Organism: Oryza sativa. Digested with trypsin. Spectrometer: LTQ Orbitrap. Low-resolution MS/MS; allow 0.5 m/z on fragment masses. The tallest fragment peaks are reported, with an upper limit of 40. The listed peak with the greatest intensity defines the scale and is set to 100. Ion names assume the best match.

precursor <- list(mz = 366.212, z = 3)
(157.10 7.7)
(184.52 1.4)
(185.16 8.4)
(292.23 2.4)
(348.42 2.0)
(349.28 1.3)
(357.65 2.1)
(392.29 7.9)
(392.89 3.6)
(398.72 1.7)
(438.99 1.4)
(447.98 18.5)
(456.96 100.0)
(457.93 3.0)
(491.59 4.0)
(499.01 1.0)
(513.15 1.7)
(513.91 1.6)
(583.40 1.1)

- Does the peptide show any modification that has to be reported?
  No, none.

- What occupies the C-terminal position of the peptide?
  R, arginine.

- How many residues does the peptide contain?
  The peptide has 10 residues.

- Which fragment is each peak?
  185.16	b2
292.23	y5++
392.29	y7++
447.98	y8-H2O++
456.96	y8++
583.40	y5

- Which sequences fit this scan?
  1) ALESIASHLR	0.99